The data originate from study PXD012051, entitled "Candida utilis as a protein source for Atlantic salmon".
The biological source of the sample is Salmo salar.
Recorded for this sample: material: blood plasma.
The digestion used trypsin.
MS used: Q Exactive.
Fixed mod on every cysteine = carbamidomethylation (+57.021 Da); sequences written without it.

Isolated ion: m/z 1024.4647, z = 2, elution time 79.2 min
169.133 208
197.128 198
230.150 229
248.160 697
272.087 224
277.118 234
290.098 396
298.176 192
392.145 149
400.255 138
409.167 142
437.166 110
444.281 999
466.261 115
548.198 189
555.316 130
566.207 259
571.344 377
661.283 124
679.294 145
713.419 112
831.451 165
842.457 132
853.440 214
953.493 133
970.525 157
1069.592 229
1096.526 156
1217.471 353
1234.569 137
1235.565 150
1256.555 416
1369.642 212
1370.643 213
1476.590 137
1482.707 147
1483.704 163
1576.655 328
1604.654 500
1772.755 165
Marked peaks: {"169.13": "internal-PV-CO", "197.13": "internal-PV", "230.15": "y2-H2O", "248.16": "y2", "272.09": "b3-H2O", "277.12": "internal-FE", "290.10": "b3", "298.18": "internal-PVT", "392.15": "internal-DFE", "437.17": "b4", "444.28": "y4", "548.20": "b5-H2O", "555.32": "y5-NH3", "566.21": "b5", "661.28": "b6-H2O", "679.29": "b6", "831.45": "y8", "1096.53": "y10", "1217.47": "b10", "1256.56": "y11", "1369.64": "y12", "1370.64": "y12 M+1", "1476.59": "b13", "1482.71": "y13", "1483.70": "y13 M+1", "1576.66": "a14", "1604.65": "b14"}
Candidate: SSDFELLCQDGTTQPVTK plus a sodium ion in place of a proton (+21.982 Da), site not determined
Conf.: 90%
Neutral mass: 2046.915 Da